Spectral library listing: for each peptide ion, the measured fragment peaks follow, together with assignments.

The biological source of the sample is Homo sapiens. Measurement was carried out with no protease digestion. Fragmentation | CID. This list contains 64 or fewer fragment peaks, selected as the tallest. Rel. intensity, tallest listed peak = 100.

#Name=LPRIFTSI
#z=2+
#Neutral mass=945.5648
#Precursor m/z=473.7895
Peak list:
(161.092 2) [int. TS-CO]
(173.128 18)
(183.149 3) [a2]
(189.087 11) [int. TS]
(201.123 9) [y2-H2O]
(219.134 54) [y2]
(258.144 5)
(284.160 4)
(302.170 4) [y3-H2O]
(308.183 3)
(320.181 14) [y3]
(349.233 3) [b3-H2O]
(350.728 5)
(355.721 4) [b6-H2O++]
(364.726 8) [b6++]
(367.244 14) [b3]
(377.224 3)
(377.721 3)
(385.239 11)
(386.230 4)
(390.231 18)
(391.718 5)
(394.243 21)
(399.236 55) [b7-H2O++]
(408.241 33) [b7++]
(417.247 24) [y7++]
(423.722 4)
(431.232 3)
(439.159 3)
(439.196 6)
(439.232 4)
(441.780 11)
(442.771 22)
(446.773 7)
(449.237 3) [y4-H2O]
(450.786 29)
(451.776 4)
(452.720 3)
(455.225 7)
(455.778 100)
(456.204 5)
(456.744 5)
(467.249 2) [y4]
(480.328 11) [b4]
(514.313 3) [int. PRIF]
(555.326 3)
(562.322 3) [y5-H2O]
(580.336 6) [y5]
(597.350 8)
(615.362 8) [int. PRIFT]
(627.397 59) [b5]
(669.425 4)
(674.423 4)
(684.372 4)
(702.394 8) [int. PRIFTS]
(710.434 19) [b6-H2O]
(728.445 95) [b6]
(736.434 12) [y6]
(749.389 3)
(797.380 3)
(797.465 21) [b7-H2O]
(815.476 93) [b7]
(828.441 3)
(833.487 23) [y7]
Match confidence: 99%

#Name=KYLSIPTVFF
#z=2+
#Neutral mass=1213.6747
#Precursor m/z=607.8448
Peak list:
(178.267 7)
(184.073 4)
(199.107 2) [int. PT]
(219.148 2) [int. VF-CO]
(247.143 5) [int. VF]
(267.148 2)
(280.165 12) [int. SIP-H2O]
(292.165 4) [b2]
(298.175 7) [int. SIP]
(309.188 2)
(313.154 53) [y2]
(368.118 6)
(387.238 22) [b3-H2O]
(405.248 17) [b3]
(417.248 7)
(427.232 7)
(431.241 2)
(440.279 20)
(445.243 13) [int. PTVF]
(451.771 2) [b8++]
(457.246 2)
(459.259 5)
(467.263 6)
(469.225 6)
(477.271 2) [int. YLSI]
(492.282 14) [b4]
(511.207 2)
(511.307 8)
(516.299 11) [b9-H2O++]
(525.304 39) [b9++]
(541.775 2)
(542.278 5)
(542.755 3)
(554.253 5)
(558.328 2)
(563.744 2)
(570.328 7)
(572.258 14)
(573.337 6)
(574.302 2)
(577.369 7)
(582.269 2)
(587.354 75) [b5-H2O]
(589.253 3)
(589.299 8)
(589.339 4)
(589.832 5)
(589.927 2)
(590.260 21)
(590.314 23)
(590.383 2)
(591.221 3)
(591.357 100)
(592.310 3) [y5-H2O]
(626.691 4)
(628.506 5)
(658.794 2)
(714.719 3)
(723.405 6) [y6]
(803.466 3) [b7]
(810.432 8) [y7]
(902.533 93) [b8]
(936.523 2)
(1049.602 43) [b9]
Match confidence: 99%

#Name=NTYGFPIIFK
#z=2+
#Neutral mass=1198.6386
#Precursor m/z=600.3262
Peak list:
(178.266 4)
(184.073 3)
(188.103 4) [a2]
(216.098 14) [b2]
(263.138 24)
(283.110 4)
(294.181 9) [y2]
(299.138 3)
(311.105 3)
(317.123 1)
(333.155 9)
(351.164 3) [a3]
(361.150 8) [b3-H2O]
(379.160 18) [b3]
(407.264 5) [y3]
(418.169 1) [b4-H2O]
(436.181 5) [b4]
(444.282 6)
(485.279 5)
(492.781 7) [y8++]
(506.780 3)
(520.815 3)
(531.279 3)
(534.303 5) [y9-H2O++]
(534.740 2)
(534.815 6)
(543.305 3) [y9++]
(546.240 1)
(550.827 8)
(564.255 6)
(565.238 11) [b5-H2O]
(566.227 1) [b5-NH3]
(568.752 7)
(568.808 20)
(569.262 1)
(572.245 4)
(573.302 5)
(574.295 3)
(577.236 2)
(578.205 4)
(578.254 1)
(578.718 4)
(582.263 9)
(582.317 3)
(582.809 4)
(583.251 6) [b5]
(617.401 35) [y5]
(637.144 3)
(764.469 18) [y6]
(793.386 4) [b7]
(821.491 100) [y7]
(829.528 2)
(872.472 3)
(888.464 5) [b8-H2O]
(889.448 4) [b8-NH3]
(890.475 14)
(906.478 7) [b8]
(916.565 1)
(937.389 44)
(955.536 3)
(984.554 87) [y8]
(1003.593 4)
(1034.586 7)
(1095.588 4)
Match confidence: 99%